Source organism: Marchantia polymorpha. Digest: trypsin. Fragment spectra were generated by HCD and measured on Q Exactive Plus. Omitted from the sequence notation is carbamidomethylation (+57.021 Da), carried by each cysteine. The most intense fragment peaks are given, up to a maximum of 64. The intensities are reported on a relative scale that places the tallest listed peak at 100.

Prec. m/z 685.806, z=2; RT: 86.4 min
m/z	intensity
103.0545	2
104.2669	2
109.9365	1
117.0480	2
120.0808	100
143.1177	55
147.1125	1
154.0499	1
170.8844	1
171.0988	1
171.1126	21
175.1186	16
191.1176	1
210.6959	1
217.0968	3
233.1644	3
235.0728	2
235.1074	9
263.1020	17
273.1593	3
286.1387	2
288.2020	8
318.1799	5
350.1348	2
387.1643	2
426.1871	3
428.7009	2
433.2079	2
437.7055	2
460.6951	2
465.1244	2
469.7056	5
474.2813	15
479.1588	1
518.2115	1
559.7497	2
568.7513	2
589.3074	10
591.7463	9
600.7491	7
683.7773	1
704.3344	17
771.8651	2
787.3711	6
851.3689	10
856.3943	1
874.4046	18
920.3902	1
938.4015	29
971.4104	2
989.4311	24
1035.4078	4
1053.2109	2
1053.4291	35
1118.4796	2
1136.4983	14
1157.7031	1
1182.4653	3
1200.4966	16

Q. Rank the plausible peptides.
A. GLFDSM[+15.9949]DDWLR (99%)

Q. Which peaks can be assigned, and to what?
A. y1 at 175.1186, y2 at 288.2020, y3 at 474.2813, y4 at 589.3074, y5 at 704.3344, y6 at 851.3689, y6(2+) at 426.1871, y7 at 938.4015, y7(2+) at 469.7056, y8 at 1053.4291, y9 at 1200.4966, y9(2+) at 600.7491, b2 at 171.1126, b3 at 318.1799, b4 at 433.2079, y6-64 at 787.3711, y7-64 at 874.4046, y7-18 at 920.3902, y7-64(2+) at 437.7055, y7-18(2+) at 460.6951, y8-64 at 989.4311, y8-18(2+) at 518.2115, y9-64 at 1136.4983, y9-64(2+) at 568.7513, y9-18(2+) at 591.7463, a2 at 143.1177, int. SM[+15.9949] at 235.0728, int. FD-28 at 235.1074, int. FD at 263.1020, int. FDS at 350.1348, int. DSM[+15.9949]D at 465.1244, imm(F) at 120.0808

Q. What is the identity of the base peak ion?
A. At m/z 120.0808 the ion is imm(F), which denotes the immonium ion of phenylalanine.